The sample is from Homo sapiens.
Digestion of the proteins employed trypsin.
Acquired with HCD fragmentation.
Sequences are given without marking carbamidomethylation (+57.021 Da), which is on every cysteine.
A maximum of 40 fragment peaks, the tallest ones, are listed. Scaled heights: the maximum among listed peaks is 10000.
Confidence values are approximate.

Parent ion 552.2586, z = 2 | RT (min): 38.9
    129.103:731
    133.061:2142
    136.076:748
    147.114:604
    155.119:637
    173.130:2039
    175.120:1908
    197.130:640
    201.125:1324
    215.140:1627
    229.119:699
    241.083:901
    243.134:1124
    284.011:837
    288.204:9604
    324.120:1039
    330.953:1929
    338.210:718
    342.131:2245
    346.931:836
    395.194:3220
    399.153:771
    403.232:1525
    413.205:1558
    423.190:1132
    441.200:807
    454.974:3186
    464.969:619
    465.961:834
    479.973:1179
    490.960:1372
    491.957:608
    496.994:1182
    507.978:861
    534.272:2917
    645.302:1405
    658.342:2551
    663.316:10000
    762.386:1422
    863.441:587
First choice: (-17.03)-QETVEMDIR
Assignment confidence: 99%
Mods: cyclisation to pyroglutamate on the N-terminus | Molecular formula: C45H74N12O18S | Theoretical neutral mass: 1102.4965 Da | Bonds covered: 7 of 8 | Protein match: Intraflagellar transport protein 57 homolog (IFT57, Q9NWB7) | Position in protein: 385-393 | Order not fixed by the main ion series: Q1-E2
What each peak is: y5 at 663.316, y2 at 288.204, y4 at 534.272, b3 at 342.131, internal-TV-CO at 173.130, y1 at 175.120, a4 at 413.205, y3 at 403.232, y6 at 762.386, y5-H2O at 645.302, internal-TV at 201.125, b4-H2O at 423.190, b3-H2O at 324.120, b2 at 241.083, b4 at 441.200, internal-VE at 229.119, y7 at 863.441